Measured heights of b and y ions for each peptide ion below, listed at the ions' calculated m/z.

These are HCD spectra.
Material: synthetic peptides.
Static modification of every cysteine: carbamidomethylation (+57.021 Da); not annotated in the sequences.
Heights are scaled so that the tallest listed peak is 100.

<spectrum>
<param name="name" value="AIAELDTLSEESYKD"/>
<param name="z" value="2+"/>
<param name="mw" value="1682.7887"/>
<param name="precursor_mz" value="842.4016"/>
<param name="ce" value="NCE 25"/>
<productMz>185.128 256.166 262.140 385.208 425.203 498.292 512.235 613.319 641.278 650.301 714.367 714.822 750.341 770.320 806.883 827.451 857.352 914.483 970.436 1043.526 1071.484 1172.568 1186.511 1259.600 1299.595 1422.663 1428.638 1499.675</productMz>
<h>75 48 28 75 14 21 29 17 22 6 21 3 18 22 2 15 81 4 33 1 43 7 100 2 60 2 27 46</h>
<ion>"b(2)" "b(3)" "y(2)" "b(4)" "y(3)" "b(5)" "y(4)" "b(6)" "y(5)" "y(11)²⁺" "b(7)" "y(12)²⁺" "y(13)²⁺" "y(6)" "y(14)²⁺" "b(8)" "y(7)" "b(9)" "y(8)" "b(10)" "y(9)" "b(11)" "y(10)" "b(12)" "y(11)" "b(13)" "y(12)" "y(13)"</ion>
</spectrum>

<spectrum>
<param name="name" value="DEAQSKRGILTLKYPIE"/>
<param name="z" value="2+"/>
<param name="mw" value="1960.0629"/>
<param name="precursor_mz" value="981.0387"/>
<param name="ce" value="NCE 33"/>
<productMz>148.060 245.077 316.114 358.197 444.173 521.261 549.799 600.323 649.356 656.865 720.912 762.440 802.444 815.401 850.970 859.004 907.512 985.506 1098.590 1199.638 1312.722 1440.817 1603.880</productMz>
<h>4 18 8 100 2 39 2 6 8 8 29 2 57 5 12 3 12 5 7 5 14 32 22</h>
<ion>"y(1)" "b(2)" "b(3)" "y(3)" "b(4)" "y(4)" "b(10)²⁺" "b(11)²⁺" "y(5)" "b(12)²⁺" "b(13)²⁺" "y(6)" "b(14)²⁺" "b(7)" "b(15)²⁺" "y(15)²⁺" "b(16)²⁺" "b(9)" "b(10)" "b(11)" "b(12)" "b(13)" "b(14)"</ion>
</spectrum>

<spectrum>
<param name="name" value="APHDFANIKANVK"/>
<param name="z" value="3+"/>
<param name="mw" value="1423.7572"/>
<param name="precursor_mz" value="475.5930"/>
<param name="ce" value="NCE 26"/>
<productMz>147.113 169.097 246.181 280.182 306.156 336.724 431.261 502.798 559.356 560.311 590.299 628.841 639.833 672.440 677.367 753.331 866.416</productMz>
<h>26 22 4 4 9 9 30 13 30 48 9 100 4 4 13 13 4</h>
<ion>"y(1)" "b(2)" "y(2)" "y(5)²⁺" "b(3)" "y(6)²⁺" "y(4)" "y(9)²⁺" "y(5)" "y(10)²⁺" "b(11)²⁺" "y(11)²⁺" "b(12)²⁺" "y(6)" "y(12)²⁺" "b(7)" "b(8)"</ion>
</spectrum>

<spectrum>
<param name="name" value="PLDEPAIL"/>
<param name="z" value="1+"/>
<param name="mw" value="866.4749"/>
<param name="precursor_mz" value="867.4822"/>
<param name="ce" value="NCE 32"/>
<productMz>211.144 245.186 326.171 413.276 455.214 552.266 623.304 736.388</productMz>
<h>24 26 75 58 100 16 56 21</h>
<ion>"b(2)" "y(2)" "b(3)" "y(4)" "b(4)" "b(5)" "b(6)" "b(7)"</ion>
</spectrum>

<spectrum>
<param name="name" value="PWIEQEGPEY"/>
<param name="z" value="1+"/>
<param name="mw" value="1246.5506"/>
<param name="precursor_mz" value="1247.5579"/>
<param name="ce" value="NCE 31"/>
<productMz>284.139 397.223 408.177 465.198 526.266 594.241 654.325 722.299 783.367 840.389 851.342 1066.484</productMz>
<h>100 35 20 14 31 4 16 4 13 6 1 3</h>
<ion>"b(2)" "b(3)" "y(3)" "y(4)" "b(4)" "y(5)" "b(5)" "y(6)" "b(6)" "b(7)" "y(7)" "b(9)"</ion>
</spectrum>

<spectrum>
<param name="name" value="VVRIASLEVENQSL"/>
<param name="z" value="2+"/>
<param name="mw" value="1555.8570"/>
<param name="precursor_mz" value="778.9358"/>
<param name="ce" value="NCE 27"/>
<productMz>132.102 199.144 219.134 347.193 355.245 434.766 461.235 468.329 484.300 539.366 548.822 590.278 605.843 626.398 669.872 689.346 713.388 739.482 818.389 868.525 931.473 967.594 1018.505 1096.636 1202.626 1210.679 1338.738 1358.727</productMz>
<h>13 3 32 18 14 14 20 8 17 38 18 11 18 15 75 12 40 53 4 99 3 100 3 93 2 45 22 4</h>
<ion>"y(1)" "b(2)" "y(2)" "y(3)" "b(3)" "b(8)²⁺" "y(4)" "b(4)" "b(9)²⁺" "b(5)" "b(10)²⁺" "y(5)" "b(11)²⁺" "b(6)" "b(12)²⁺" "y(6)" "b(13)²⁺" "b(7)" "y(7)" "b(8)" "y(8)" "b(9)" "y(9)" "b(10)" "y(11)" "b(11)" "b(12)" "y(12)"</ion>
</spectrum>

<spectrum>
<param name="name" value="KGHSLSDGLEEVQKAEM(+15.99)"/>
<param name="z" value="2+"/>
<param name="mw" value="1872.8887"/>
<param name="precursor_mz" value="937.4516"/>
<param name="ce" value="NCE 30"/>
<productMz>166.053 186.124 295.096 323.183 366.133 410.215 448.235 494.228 512.757 523.299 577.278 610.331 622.286 626.812 690.841 721.355 725.358 754.889 782.379 790.407 844.893 850.398 854.929 873.404 895.463 979.440 1024.506 1149.546 1153.548 1252.617 1264.573 1351.605 1380.675</productMz>
<h>27 4 10 30 18 12 3 62 13 27 50 12 28 21 23 13 54 22 9 94 28 12 100 31 25 8 26 20 34 47 3 8 27</h>
<ion>"y(1)" "b(2)" "y(2)" "b(3)" "y(3)" "b(4)" "b(9)²⁺" "y(4)" "b(10)²⁺" "b(5)" "b(11)²⁺" "b(6)" "y(5)" "b(12)²⁺" "b(13)²⁺" "y(6)" "b(7)" "b(14)²⁺" "b(8)" "b(15)²⁺" "y(15)²⁺" "y(7)" "b(16)²⁺" "y(16)²⁺" "b(9)" "y(8)" "b(10)" "y(10)" "b(11)" "b(12)" "y(11)" "y(12)" "b(13)"</ion>
</spectrum>

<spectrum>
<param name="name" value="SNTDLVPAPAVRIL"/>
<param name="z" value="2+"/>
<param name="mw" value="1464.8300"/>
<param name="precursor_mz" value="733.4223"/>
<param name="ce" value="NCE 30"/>
<productMz>202.082 303.130 418.157 531.241 630.309 668.445 739.482 836.535 935.604 1048.688 1163.715</productMz>
<h>4 3 9 11 7 5 1 100 11 2 2</h>
<ion>"b(2)" "b(3)" "b(4)" "b(5)" "b(6)" "y(6)" "y(7)" "y(8)" "y(9)" "y(10)" "y(11)"</ion>
</spectrum>

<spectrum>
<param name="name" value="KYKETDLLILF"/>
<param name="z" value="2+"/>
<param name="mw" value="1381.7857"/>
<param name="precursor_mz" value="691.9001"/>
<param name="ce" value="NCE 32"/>
<productMz>166.086 279.170 292.166 420.261 439.735 496.277 549.303 552.819 650.351 765.378 878.462 963.540 991.546 1104.630 1217.714</productMz>
<h>26 49 4 5 21 36 4 17 4 10 38 7 100 65 2</h>
<ion>"y(1)" "y(2)" "b(2)" "b(3)" "b(7)²⁺" "b(8)²⁺" "b(4)" "b(9)²⁺" "b(5)" "b(6)" "b(7)" "y(8)" "b(8)" "b(9)" "b(10)"</ion>
</spectrum>

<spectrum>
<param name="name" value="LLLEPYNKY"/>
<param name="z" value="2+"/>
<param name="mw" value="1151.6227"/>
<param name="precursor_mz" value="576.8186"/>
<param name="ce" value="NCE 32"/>
<productMz>182.081 227.175 310.176 340.259 342.671 407.193 424.219 469.302 587.282 684.335 813.378 926.462 1039.546</productMz>
<h>3 83 14 13 13 4 15 4 7 100 12 32 7</h>
<ion>"y(1)" "b(2)" "y(2)" "b(3)" "y(5)²⁺" "y(6)²⁺" "y(3)" "b(4)" "y(4)" "y(5)" "y(6)" "y(7)" "y(8)"</ion>
</spectrum>

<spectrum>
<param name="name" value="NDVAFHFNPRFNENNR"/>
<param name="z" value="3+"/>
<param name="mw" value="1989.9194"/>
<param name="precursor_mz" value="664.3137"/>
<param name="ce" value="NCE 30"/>
<productMz>175.119 230.077 329.146 400.183 403.205 523.760 547.251 580.781 646.290 654.316 684.310 722.845 793.359 796.379 831.898 881.432 938.945</productMz>
<h>6 78 48 14 6 12 2 16 2 50 3 65 3 63 100 24 5</h>
<ion>"y(1)" "b(2)" "b(3)" "b(4)" "y(3)" "y(8)²⁺" "b(5)" "y(9)²⁺" "y(5)" "y(10)²⁺" "b(6)" "y(11)²⁺" "y(6)" "y(12)²⁺" "y(13)²⁺" "y(14)²⁺" "y(15)²⁺"</ion>
</spectrum>